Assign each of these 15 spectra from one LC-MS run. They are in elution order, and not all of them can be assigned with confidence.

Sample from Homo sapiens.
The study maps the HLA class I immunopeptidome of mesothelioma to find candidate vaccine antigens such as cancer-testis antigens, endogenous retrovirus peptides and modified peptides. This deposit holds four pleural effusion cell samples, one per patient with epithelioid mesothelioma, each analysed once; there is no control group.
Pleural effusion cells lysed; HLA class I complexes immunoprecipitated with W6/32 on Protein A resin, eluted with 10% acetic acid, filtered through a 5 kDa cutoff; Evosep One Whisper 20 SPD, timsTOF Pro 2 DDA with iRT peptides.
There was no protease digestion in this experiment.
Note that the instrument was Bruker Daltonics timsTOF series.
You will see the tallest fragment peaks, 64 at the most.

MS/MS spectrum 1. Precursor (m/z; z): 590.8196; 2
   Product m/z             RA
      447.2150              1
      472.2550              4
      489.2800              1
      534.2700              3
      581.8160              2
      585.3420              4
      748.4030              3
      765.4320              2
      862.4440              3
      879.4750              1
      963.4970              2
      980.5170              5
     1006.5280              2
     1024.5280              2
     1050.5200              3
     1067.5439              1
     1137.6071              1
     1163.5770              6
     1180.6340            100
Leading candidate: LSTNYLGTRR (99%)
Species: Homo sapiens
What each peak is: 472.2550: y4-NH3 | 489.2800: y4 | 534.2700: y9++ | 581.8160: parent-H2O++ | 585.3420: y5-NH3 | 748.4030: y6-NH3 | 765.4320: y6 | 862.4440: y7-NH3 | 879.4750: y7 | 963.4970: y8-NH3 | 980.5170: y8 | 1006.5280: b9 | 1050.5200: y9-NH3 | 1067.5439: y9 | 1180.6340: parent

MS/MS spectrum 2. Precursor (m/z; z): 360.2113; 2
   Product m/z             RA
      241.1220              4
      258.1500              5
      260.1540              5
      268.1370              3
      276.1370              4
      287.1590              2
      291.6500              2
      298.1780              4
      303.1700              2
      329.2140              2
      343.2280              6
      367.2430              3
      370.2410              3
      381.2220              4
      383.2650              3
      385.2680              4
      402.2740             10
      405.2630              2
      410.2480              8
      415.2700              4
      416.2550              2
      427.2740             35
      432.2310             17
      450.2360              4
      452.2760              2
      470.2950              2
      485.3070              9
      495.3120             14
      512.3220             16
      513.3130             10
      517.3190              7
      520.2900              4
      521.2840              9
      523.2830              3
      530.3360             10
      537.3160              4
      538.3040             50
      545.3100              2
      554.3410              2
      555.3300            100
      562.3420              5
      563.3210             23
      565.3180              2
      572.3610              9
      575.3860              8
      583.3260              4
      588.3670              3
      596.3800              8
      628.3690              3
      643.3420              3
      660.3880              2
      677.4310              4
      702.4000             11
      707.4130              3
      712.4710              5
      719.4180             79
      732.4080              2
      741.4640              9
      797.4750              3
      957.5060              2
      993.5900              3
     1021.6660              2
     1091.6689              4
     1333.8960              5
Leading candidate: none found

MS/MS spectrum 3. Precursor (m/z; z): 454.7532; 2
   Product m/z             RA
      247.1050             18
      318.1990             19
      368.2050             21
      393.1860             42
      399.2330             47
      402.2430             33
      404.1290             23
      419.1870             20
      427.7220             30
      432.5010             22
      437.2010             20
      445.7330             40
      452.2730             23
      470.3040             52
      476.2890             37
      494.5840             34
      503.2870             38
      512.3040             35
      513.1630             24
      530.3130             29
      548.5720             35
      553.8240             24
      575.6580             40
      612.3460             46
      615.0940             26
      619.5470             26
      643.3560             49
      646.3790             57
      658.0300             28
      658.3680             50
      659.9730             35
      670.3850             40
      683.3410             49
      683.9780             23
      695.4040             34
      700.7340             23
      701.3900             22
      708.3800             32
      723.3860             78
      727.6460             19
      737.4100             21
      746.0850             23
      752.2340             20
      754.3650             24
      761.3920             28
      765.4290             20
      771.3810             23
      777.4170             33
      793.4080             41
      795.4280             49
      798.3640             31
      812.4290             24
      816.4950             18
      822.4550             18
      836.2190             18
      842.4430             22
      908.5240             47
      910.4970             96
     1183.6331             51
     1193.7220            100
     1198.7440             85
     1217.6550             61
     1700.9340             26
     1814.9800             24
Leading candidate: not identified

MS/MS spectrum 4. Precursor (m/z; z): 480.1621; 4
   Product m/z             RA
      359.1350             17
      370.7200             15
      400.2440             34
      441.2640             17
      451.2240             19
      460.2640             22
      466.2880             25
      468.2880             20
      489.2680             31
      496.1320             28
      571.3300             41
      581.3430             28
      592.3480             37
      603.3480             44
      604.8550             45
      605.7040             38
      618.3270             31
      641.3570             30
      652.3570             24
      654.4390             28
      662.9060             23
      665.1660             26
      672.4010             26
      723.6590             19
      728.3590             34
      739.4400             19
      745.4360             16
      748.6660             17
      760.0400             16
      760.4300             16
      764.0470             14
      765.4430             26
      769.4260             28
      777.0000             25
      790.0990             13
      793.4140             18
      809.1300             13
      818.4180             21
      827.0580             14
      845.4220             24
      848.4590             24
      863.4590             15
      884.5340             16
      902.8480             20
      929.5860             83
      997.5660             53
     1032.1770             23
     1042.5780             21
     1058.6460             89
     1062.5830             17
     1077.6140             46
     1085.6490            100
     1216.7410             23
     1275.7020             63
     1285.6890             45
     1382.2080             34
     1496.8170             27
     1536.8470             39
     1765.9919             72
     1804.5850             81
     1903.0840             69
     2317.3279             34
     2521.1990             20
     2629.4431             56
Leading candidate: no reliable match

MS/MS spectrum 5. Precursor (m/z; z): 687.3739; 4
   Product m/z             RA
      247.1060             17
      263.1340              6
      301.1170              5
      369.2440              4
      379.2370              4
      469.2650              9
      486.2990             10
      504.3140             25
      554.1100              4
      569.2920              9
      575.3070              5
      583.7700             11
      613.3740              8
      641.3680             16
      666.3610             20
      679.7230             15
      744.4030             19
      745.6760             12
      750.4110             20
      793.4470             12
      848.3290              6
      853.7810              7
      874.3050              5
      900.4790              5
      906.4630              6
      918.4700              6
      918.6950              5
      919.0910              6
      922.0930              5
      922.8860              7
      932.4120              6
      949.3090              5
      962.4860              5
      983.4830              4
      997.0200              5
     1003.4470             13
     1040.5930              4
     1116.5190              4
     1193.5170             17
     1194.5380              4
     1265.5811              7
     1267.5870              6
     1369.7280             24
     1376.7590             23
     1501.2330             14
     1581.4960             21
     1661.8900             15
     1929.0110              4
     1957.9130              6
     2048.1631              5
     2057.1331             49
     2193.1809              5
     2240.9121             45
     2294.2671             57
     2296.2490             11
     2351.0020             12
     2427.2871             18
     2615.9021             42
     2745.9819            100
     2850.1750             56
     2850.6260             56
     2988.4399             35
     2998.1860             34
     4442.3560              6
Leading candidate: no confident match

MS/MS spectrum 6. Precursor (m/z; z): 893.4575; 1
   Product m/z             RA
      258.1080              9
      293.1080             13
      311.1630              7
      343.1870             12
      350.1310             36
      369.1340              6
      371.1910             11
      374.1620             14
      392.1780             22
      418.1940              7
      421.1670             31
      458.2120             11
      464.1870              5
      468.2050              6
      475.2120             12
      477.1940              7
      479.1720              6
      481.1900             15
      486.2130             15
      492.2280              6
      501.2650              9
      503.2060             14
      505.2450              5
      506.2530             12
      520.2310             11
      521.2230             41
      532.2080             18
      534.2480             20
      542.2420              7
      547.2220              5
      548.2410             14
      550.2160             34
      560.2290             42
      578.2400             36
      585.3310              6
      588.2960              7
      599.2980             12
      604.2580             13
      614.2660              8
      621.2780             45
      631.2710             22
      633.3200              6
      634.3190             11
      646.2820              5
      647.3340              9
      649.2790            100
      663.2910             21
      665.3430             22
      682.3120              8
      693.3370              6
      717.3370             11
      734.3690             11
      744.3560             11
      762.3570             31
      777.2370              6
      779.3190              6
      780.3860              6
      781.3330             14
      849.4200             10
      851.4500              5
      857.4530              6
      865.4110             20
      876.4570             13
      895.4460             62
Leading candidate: EVYEGALL (95%)
Species: Homo sapiens
What each peak is: 258.1080: EGA internal | 350.1310: YEG internal | 371.1910: EGAL internal | 392.1780: b3 | 421.1670: YEGA internal | 503.2060: b4-H2O | 521.2230: b4 | 560.2290: b5-H2O | 578.2400: b5 | 621.2780: a6 | 631.2710: b6-H2O | 647.3340: y6-H2O | 649.2790: b6 | 665.3430: y6 | 734.3690: a7 | 744.3560: b7-H2O | 762.3570: b7

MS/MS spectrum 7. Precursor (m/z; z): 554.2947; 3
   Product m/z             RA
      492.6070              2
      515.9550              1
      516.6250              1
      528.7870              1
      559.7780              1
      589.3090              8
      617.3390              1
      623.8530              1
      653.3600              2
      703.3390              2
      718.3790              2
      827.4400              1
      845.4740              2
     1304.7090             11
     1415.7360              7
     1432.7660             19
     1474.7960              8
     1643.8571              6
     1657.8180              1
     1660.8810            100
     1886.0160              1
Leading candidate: DIQKRFGLNIDRW (90%)
Species: Homo sapiens
What each peak is: 515.9550: y12+++ | 589.3090: y4 | 703.3390: y5 | 827.4400: b7-H2O | 845.4740: b7 | 1304.7090: y10 | 1415.7360: y11-NH3 | 1432.7660: y11 | 1660.8810: parent

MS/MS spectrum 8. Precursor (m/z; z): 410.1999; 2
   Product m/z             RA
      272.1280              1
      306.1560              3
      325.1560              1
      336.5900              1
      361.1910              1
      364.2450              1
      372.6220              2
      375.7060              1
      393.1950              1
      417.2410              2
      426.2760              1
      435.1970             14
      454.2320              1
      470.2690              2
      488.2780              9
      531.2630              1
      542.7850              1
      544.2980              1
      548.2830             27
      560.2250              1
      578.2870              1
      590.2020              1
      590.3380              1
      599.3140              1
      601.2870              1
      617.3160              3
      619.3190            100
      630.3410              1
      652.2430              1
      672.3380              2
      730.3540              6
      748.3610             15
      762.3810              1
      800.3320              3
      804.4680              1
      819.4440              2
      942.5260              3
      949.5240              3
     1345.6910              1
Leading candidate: AEALERM (85%)
What each peak is: 272.1280: b3 | 306.1560: y2 | 435.1970: y3 | 470.2690: ALER internal | 531.2630: y4-NH3 | 548.2830: y4 | 619.3190: y5 | 730.3540: y6-H2O | 748.3610: y6

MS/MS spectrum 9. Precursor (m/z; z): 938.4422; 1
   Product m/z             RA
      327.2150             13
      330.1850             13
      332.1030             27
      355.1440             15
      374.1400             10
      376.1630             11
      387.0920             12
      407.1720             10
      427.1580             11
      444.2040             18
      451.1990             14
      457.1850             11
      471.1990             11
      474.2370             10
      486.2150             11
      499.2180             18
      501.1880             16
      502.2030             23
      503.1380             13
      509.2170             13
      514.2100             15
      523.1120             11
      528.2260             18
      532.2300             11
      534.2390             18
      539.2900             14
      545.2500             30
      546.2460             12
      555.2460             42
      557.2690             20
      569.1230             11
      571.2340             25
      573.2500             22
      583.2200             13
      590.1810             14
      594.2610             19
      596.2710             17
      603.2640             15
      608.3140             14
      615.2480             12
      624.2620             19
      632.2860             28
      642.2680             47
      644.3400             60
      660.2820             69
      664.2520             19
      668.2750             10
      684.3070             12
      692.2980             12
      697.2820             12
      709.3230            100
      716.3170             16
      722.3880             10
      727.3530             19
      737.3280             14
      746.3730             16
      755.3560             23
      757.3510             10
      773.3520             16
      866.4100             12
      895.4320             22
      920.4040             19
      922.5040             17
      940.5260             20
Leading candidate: SEDIGASIF (95%)
Species: Homo sapiens
What each peak is: 332.1030: b3 | 502.2030: b5 | 545.2500: a6 | 546.2460: a6 iso1 | 555.2460: b6-H2O | 573.2500: b6 | 632.2860: a7 | 642.2680: b7-H2O | 660.2820: b7 | 722.3880: y7 | 755.3560: b8-H2O | 773.3520: b8 | 920.4040: parent-H2O

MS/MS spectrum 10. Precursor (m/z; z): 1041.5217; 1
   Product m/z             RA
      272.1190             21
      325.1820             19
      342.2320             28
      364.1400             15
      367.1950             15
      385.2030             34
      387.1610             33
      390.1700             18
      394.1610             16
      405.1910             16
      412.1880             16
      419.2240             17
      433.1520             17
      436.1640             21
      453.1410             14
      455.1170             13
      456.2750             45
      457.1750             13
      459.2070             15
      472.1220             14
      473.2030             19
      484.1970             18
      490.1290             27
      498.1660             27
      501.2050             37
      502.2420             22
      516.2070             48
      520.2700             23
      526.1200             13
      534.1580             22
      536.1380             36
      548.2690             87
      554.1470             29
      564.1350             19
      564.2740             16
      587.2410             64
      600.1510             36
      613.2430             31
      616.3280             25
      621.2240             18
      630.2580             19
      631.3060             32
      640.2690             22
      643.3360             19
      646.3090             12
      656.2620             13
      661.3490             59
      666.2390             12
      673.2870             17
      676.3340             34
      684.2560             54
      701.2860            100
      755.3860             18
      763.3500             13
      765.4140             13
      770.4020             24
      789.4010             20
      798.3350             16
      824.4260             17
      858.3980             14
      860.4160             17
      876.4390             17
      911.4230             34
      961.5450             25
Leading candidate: EAALYIQSF (80%); else LSPSYIQSF (15%)
Different peptides fit this precursor.
What each peak is, taking the likeliest candidate: 272.1190: b3 | 367.1950: b4-H2O | 385.2030: b4 | 520.2700: a5 | 548.2690: b5 | 643.3360: b6-H2O | 661.3490: b6 | 770.4020: y6 | 789.4010: b7 | 824.4260: y7-NH3 | 876.4390: b8

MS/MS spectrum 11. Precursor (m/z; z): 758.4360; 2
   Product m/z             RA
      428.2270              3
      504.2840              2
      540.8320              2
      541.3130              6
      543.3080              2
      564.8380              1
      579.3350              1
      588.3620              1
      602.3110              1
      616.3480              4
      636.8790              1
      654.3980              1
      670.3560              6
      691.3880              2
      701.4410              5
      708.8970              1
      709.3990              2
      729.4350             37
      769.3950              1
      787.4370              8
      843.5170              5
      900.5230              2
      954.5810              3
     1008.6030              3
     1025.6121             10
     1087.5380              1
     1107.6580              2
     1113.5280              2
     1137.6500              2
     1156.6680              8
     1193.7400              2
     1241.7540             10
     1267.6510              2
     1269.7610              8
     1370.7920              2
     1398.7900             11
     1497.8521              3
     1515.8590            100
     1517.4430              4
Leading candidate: FRAQLLPKAMIEV (98%)
Species: Homo sapiens
What each peak is: 428.2270: PKAM internal | 541.3130: PKAMI internal | 588.3620: a5 | 616.3480: b5 | 670.3560: PKAMIE internal | 691.3880: b12-NH3++ | 701.4410: a6 | 729.4350: b6 | 787.4370: y7 | 900.5230: y8 | 954.5810: b8 | 1008.6030: b9-NH3 | 1025.6121: b9 | 1156.6680: b10 | 1241.7540: a11 | 1269.7610: b11 | 1370.7920: a12 | 1398.7900: b12 | 1515.8590: parent

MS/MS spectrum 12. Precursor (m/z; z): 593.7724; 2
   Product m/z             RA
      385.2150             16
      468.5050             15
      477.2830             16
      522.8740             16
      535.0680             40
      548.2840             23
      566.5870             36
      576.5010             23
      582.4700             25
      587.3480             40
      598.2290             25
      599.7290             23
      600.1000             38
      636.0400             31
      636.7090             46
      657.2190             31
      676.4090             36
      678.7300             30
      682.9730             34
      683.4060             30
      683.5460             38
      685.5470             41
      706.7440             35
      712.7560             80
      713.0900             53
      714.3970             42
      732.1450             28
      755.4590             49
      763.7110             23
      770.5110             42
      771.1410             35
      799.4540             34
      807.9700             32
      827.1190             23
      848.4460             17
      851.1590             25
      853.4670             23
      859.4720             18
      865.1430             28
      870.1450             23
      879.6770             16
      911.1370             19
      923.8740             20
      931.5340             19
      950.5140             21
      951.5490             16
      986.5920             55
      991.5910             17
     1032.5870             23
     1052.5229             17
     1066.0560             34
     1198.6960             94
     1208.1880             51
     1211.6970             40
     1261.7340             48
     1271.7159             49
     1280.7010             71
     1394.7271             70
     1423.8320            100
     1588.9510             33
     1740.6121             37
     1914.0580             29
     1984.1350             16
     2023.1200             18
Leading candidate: no peptide assigned

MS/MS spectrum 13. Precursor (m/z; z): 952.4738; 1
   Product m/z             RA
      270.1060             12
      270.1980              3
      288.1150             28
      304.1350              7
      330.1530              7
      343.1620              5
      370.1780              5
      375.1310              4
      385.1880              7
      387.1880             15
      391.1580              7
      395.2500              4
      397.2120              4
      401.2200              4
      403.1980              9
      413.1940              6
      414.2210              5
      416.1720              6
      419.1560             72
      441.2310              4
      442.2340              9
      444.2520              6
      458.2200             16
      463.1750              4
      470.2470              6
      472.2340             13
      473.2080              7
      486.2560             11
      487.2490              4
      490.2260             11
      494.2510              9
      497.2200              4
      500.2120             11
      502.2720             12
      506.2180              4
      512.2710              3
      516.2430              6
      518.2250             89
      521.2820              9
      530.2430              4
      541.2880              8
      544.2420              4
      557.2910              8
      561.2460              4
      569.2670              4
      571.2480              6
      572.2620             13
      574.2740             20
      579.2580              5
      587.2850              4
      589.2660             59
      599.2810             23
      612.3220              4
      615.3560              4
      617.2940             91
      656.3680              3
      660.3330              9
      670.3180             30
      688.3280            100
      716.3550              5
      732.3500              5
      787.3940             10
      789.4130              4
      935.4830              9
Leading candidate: DTAMVVAVF (95%)
Species: Homo sapiens
What each peak is: 288.1150: b3 | 304.1350: TAM internal | 391.1580: a4 | 401.2200: AMVV internal | 403.1980: TAMV internal | 419.1560: b4 | 490.2260: a5 | 500.2120: b5-H2O | 518.2250: b5 | 599.2810: b6-H2O | 617.2940: b6 | 660.3330: a7 | 670.3180: b7-H2O | 688.3280: b7 | 787.3940: b8

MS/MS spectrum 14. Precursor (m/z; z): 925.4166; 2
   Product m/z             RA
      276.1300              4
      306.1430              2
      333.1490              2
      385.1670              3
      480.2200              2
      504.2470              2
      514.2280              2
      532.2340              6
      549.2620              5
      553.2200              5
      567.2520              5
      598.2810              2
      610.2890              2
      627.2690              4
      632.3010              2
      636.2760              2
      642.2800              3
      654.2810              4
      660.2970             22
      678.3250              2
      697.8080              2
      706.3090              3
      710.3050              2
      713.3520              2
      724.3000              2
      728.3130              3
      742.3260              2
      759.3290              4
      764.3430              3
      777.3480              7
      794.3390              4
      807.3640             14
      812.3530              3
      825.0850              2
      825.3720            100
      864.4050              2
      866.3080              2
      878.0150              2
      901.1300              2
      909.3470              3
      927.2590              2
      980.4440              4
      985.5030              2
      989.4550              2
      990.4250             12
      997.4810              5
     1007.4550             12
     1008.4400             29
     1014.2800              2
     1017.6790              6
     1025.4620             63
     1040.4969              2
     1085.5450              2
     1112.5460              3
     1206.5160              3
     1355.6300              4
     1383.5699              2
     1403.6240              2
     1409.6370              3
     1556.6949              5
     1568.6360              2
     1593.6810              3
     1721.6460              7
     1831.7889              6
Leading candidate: TFGFNSSANVPTEGFQF (99%)
Species: Homo sapiens
What each peak is: 276.1300: y2-H2O | 306.1430: b3 | 333.1490: GFQ internal | 385.1670: PTEG internal | 480.2200: y4-H2O | 532.2340: PTEGF internal | 567.2520: b5 | 627.2690: y5 | 636.2760: b6-H2O | 654.2810: b6 | 660.2970: PTEGFQ internal | 710.3050: y6-H2O | 728.3130: y6 | 794.3390: b8-H2O | 807.3640: y7-H2O | 812.3530: b8 | 825.3720: y7 | 997.4810: a10 | 1007.4550: b10-H2O | 1008.4400: b10-NH3 | 1025.4620: b10 | 1409.6370: b14 | 1556.6949: b15

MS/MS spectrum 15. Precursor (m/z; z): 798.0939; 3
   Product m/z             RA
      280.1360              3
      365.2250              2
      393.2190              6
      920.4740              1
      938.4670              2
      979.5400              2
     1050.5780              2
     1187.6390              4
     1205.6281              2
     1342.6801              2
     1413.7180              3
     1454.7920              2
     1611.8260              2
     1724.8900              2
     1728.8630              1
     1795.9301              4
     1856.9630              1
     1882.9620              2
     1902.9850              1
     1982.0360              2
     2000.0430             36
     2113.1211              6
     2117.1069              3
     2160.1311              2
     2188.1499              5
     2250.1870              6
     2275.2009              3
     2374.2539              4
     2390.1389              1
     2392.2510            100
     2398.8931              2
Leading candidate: AAHLPAEFTPAVHASLDKFLASV (99%)
Species: Homo sapiens
What each peak is: 280.1360: b3 | 365.2250: a4 | 393.2190: b4 | 938.4670: b9 | 979.5400: y9 | 1050.5780: y10 | 1187.6390: y11 | 1205.6281: b12 | 1342.6801: b13 | 1413.7180: b14 | 1454.7920: y14 | 1728.8630: b17 | 1856.9630: b18 | 1902.9850: y18 | 1982.0360: y19-H2O | 2000.0430: y19 | 2113.1211: y20 | 2117.1069: b20 | 2160.1311: a21 | 2188.1499: b21 | 2250.1870: y21 | 2275.2009: b22 | 2392.2510: parent